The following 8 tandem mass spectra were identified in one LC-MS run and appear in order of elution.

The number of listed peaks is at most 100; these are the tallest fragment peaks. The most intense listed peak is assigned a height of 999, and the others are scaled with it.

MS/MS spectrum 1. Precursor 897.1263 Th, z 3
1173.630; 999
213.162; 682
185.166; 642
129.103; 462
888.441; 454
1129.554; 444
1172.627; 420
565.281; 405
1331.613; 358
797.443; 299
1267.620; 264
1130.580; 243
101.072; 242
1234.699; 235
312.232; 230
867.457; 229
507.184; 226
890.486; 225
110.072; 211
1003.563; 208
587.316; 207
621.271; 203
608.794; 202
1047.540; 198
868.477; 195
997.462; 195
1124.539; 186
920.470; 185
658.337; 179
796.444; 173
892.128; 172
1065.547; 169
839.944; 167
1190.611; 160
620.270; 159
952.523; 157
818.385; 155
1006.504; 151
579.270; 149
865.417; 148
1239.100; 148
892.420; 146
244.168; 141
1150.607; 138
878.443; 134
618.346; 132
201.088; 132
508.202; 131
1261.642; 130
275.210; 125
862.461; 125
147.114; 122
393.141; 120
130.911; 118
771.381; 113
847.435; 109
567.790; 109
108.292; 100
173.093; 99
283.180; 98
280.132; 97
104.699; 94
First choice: IVVMKDGFIQQVDSPM[Oxidation]NLYNHPK - 90%
Molecular formula: C120H189N31O35S2 | Species: Acididesulfobacillus acetoxydans | Observed mass: 2688.357 Da
Assigned peaks: 147.11 -> y1 | 244.17 -> y2 | 658.34 -> y5 | 1129.55 -> y9 | 565.28 -> y9(2+) | 608.79 -> y10(2+) | 1331.61 -> y11 | 1239.10 -> y21(2+) | 213.16 -> b2 | 312.23 -> b3 | 890.49 -> b8 | 1003.56 -> b9 | 129.10 -> y1-H2O | 1267.62 -> y11-CH4SO | 185.17 -> a2 | 101.07 -> Q immonium | 110.07 -> H immonium

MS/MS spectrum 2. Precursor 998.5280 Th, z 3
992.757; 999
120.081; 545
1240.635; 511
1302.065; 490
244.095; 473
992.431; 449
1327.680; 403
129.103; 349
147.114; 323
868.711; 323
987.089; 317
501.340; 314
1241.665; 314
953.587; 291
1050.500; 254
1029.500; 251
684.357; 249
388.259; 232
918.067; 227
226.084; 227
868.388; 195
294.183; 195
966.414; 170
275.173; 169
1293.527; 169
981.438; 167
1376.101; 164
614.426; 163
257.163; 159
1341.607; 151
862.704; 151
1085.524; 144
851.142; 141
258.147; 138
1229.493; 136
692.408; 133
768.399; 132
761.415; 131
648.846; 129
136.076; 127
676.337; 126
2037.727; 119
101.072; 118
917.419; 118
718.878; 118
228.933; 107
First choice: SSSQSAQKPQPVAAVSLSGDDPNQILLQK - 90%
Molecular formula: C127H213N37O46 | Species: Acididesulfobacillus acetoxydans | Observed mass: 2992.562 Da
Assigned peaks: 147.11 -> y1 | 275.17 -> y2 | 388.26 -> y3 | 501.34 -> y4 | 614.43 -> y5 | 953.59 -> y8 | 1240.64 -> y11 | 1327.68 -> y12 | 1029.50 -> b10 | 684.36 -> b14(2+) | 129.10 -> y1-H2O | 257.16 -> y2-H2O | 258.15 -> y2-NH3 | 244.10 -> b3-H2O | 768.40 -> b16-H2O(2+) | 101.07 -> Q immonium

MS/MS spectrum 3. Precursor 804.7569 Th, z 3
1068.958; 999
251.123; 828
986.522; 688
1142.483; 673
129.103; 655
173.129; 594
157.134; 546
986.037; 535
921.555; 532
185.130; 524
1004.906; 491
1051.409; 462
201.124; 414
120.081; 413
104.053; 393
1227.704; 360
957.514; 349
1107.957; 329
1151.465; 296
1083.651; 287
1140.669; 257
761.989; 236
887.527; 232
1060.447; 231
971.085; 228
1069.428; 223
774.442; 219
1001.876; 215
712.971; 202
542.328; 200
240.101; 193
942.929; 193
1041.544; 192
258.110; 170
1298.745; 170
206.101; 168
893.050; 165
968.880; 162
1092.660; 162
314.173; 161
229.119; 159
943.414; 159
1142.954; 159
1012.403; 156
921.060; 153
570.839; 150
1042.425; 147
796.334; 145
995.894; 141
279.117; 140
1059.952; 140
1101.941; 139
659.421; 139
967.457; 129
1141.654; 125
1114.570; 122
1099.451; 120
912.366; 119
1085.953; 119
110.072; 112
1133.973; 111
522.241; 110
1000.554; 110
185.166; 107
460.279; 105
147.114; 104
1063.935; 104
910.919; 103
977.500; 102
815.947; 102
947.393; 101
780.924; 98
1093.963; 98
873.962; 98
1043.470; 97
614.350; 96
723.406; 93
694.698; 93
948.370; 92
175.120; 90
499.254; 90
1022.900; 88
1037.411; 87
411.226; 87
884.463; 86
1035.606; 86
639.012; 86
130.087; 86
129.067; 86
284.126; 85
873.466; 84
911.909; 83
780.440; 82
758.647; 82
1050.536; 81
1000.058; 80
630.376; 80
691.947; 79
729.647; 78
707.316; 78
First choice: ALEQGPADANFASGPVIDAKALEK - 99%
Molecular formula: C106H170N28O36 | Species: Acididesulfobacillus acetoxydans | Observed mass: 2411.249 Da
Assigned peaks: 147.11 -> y1 | 460.28 -> y4 | 659.42 -> y6 | 774.44 -> y7 | 887.53 -> y8 | 1083.65 -> y10 | 542.33 -> y10(2+) | 1140.67 -> y11 | 570.84 -> y11(2+) | 1227.70 -> y12 | 614.35 -> y12(2+) | 1298.75 -> y13 | 723.41 -> y14(2+) | 780.44 -> y15(2+) | 815.95 -> y16(2+) | 873.47 -> y17(2+) | 957.51 -> y19(2+) | 1114.57 -> y22(2+) | 185.13 -> b2 | 314.17 -> b3 | 499.25 -> b5 | 967.46 -> b10 | 129.10 -> y1-H2O | 130.09 -> y1-NH3 | 977.50 -> y20-NH3(2+) | 1041.54 -> y21-NH3(2+) | 157.13 -> a2 | 258.11 -> internal-ADA | 284.13 -> internal-PAD | 120.08 -> F immonium | 873.96 -> y17(2+) 13C

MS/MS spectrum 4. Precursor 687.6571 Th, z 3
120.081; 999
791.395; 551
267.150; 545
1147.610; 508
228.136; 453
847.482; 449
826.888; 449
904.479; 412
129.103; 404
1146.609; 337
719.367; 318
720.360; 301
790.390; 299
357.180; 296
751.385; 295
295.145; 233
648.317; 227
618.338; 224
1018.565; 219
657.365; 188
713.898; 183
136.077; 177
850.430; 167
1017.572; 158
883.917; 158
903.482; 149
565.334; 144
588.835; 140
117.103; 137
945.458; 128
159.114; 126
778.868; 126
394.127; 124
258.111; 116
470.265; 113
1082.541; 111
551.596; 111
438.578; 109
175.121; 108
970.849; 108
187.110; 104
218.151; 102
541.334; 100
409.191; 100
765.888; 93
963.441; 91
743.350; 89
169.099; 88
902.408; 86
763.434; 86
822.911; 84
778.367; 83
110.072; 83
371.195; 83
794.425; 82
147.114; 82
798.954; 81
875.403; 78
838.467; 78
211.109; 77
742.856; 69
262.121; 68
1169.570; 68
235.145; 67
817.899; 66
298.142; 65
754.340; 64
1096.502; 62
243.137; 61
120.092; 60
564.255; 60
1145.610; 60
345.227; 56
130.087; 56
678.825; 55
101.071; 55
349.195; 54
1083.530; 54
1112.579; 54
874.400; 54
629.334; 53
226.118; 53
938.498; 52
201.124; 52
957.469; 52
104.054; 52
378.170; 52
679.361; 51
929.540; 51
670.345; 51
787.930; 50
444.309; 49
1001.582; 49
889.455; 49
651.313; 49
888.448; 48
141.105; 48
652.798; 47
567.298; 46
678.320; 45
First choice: FFNPAEWSHGHPSFAMAK - 99%
Molecular formula: C97H129N25O24S | Species: Acididesulfobacillus acetoxydans | Observed mass: 2059.949 Da
Assigned peaks: 147.11 -> y1 | 218.15 -> y2 | 349.20 -> y3 | 567.30 -> y5 | 751.39 -> y7 | 888.45 -> y8 | 945.46 -> y9 | 1082.54 -> y10 | 1169.57 -> y11 | 678.32 -> y12(2+) | 742.86 -> y13(2+) | 778.37 -> y14(2+) | 826.89 -> y15(2+) | 551.60 -> y15(3+) | 883.92 -> y16(2+) | 957.47 -> y17(2+) | 295.15 -> b2 | 409.19 -> b3 | 129.10 -> y1-H2O | 130.09 -> y1-NH3 | 201.12 -> y2-NH3 | 817.90 -> y15-H2O(2+) | 875.40 -> y16-NH3(2+) | 874.40 -> b7-H2O | 267.15 -> a2 | 298.14 -> internal-PAE | 104.05 -> M immonium | 110.07 -> H immonium | 120.08 -> F immonium | 678.83 -> y12(2+) 13C | 778.87 -> y14(2+) 13C | 889.46 -> y8 13C
Likely interfering peptide: VQELLAAGMDVAR [z=2] - 175.12 -> y1 | 228.14 -> b2 | 345.23 -> y3 | 357.18 -> b3 | 470.27 -> b4 | 648.32 -> y6 | 790.39 -> y8 | 903.48 -> y9 | 1145.61 -> y11

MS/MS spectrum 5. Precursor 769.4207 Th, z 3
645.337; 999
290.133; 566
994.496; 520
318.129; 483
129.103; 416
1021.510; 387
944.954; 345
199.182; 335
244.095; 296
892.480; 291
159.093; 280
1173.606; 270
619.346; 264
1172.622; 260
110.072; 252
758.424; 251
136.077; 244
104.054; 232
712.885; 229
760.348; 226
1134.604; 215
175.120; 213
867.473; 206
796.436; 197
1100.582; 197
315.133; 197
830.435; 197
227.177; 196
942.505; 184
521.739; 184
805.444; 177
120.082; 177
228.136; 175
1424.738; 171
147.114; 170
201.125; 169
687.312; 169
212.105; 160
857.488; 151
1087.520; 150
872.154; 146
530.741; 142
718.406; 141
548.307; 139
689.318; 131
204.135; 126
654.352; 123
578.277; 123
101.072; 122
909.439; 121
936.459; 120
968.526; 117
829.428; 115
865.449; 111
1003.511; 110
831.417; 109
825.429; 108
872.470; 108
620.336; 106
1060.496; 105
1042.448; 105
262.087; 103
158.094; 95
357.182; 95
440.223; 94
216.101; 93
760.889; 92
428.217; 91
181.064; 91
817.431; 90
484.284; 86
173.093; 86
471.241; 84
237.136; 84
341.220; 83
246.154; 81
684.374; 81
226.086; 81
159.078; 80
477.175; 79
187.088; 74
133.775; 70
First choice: LLNEAVQNPNLDQVIPTYHK - 90%
Molecular formula: C103H164N28O32 | Species: Acididesulfobacillus acetoxydans | Observed mass: 2305.240 Da
Assigned peaks: 147.11 -> y1 | 645.34 -> y5 | 758.42 -> y6 | 857.49 -> y7 | 1100.58 -> y9 | 712.89 -> y12(2+) | 227.18 -> b2 | 341.22 -> b3 | 129.10 -> y1-H2O | 968.53 -> y8-NH3 | 825.43 -> y14-NH3(2+) | 865.45 -> b8-NH3 | 199.18 -> a2 | 315.13 -> internal-NEA | 357.18 -> internal-LNE | 428.22 -> internal-LNEA | 101.07 -> Q immonium | 110.07 -> H immonium | 136.08 -> Y immonium

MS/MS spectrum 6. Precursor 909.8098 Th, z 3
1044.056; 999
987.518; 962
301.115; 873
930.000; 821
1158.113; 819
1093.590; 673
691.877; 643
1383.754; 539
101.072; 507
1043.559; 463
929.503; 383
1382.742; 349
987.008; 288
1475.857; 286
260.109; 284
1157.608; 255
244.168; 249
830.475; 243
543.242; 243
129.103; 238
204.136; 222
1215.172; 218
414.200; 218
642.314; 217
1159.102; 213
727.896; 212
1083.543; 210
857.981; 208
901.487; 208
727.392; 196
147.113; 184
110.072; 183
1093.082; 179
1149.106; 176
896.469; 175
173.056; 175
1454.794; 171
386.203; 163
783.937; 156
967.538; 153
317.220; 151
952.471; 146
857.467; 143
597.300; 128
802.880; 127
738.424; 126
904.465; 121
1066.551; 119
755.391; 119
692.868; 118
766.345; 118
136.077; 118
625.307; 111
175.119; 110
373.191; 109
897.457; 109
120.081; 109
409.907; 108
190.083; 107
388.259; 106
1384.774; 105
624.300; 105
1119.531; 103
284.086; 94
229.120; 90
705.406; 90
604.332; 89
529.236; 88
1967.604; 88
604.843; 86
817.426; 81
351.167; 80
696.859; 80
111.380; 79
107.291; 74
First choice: GDQIEVLDGSFLAPGSRPNGEVTALGK - 99%
Molecular formula: C118H191N33O41 | Species: Acididesulfobacillus acetoxydans | Observed mass: 2726.408 Da
Assigned peaks: 147.11 -> y1 | 204.14 -> y2 | 317.22 -> y3 | 388.26 -> y4 | 1382.74 -> y14 | 691.88 -> y14(2+) | 727.39 -> y15(2+) | 783.94 -> y16(2+) | 857.47 -> y17(2+) | 929.50 -> y19(2+) | 987.01 -> y20(2+) | 1043.56 -> y21(2+) | 1093.08 -> y22(2+) | 1157.61 -> y23(2+) | 173.06 -> b2 | 301.12 -> b3 | 414.20 -> b4 | 543.24 -> b5 | 642.31 -> b6 | 755.39 -> b7 | 129.10 -> y1-H2O | 967.54 -> y10-H2O | 1149.11 -> y23-NH3(2+) | 284.09 -> b3-NH3 | 624.30 -> b6-H2O | 386.20 -> a4 | 101.07 -> Q immonium | 120.08 -> F immonium | 727.90 -> y15(2+) 13C | 930.00 -> y19(2+) 13C | 1044.06 -> y21(2+) 13C | 1383.75 -> y14 13C

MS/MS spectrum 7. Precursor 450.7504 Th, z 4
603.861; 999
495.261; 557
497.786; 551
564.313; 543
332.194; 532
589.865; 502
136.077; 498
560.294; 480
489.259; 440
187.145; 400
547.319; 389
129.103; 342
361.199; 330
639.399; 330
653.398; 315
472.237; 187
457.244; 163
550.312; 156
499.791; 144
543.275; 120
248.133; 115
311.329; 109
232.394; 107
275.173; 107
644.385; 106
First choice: TLKEEIRQEIAQWR - 90%
Molecular formula: C79H130N24O24 | Species: Acididesulfobacillus acetoxydans | Observed mass: 1798.972 Da
Assigned peaks: 361.20 -> y2 | 489.26 -> y3 | 560.29 -> y4 | 499.79 -> b8(2+) | 564.31 -> b9(2+) | 472.24 -> y3-NH3 | 543.28 -> y4-NH3 | 187.15 -> a2

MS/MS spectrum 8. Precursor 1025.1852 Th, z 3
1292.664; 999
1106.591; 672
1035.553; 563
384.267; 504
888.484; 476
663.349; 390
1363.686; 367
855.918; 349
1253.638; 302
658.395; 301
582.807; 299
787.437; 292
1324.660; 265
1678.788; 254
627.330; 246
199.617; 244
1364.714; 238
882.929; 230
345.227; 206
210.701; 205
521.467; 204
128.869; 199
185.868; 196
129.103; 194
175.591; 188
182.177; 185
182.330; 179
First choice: KLAAPAQASGESAAAAEDAAGEAFTEEALGLR - 90%
Molecular formula: C130H209N37O49 | Species: Acididesulfobacillus acetoxydans | Observed mass: 3072.534 Da
Assigned peaks: 345.23 -> y3 | 658.40 -> y6 | 787.44 -> y7 | 888.48 -> y8 | 1035.55 -> y9 | 1106.59 -> y10 | 1292.66 -> y12 | 1363.69 -> y13 | 1678.79 -> y16 | 384.27 -> b4 | 1253.64 -> b14 | 627.33 -> b14(2+) | 1324.66 -> b15 | 855.92 -> b19(2+) | 582.81 -> b13-H2O(2+) | 882.93 -> b20-NH3(2+)

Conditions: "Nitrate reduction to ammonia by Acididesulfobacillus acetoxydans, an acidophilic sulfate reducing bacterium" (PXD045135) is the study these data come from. The sample is from Acididesulfobacillus acetoxydans. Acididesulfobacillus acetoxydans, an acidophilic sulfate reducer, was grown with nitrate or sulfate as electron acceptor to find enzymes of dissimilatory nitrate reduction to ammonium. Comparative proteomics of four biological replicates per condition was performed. Conditions of this sample: strain: DSM 29876; material: cells; medium: anoxic basal medium with glycerol and yeast extract; time: mid-exponential phase; treatment: nitrate as electron acceptor (20 mM nitrate). The sample was digested using trypsin. The mass spectrometer used was Orbitrap Exploris 480, with HCD as the fragmentation method.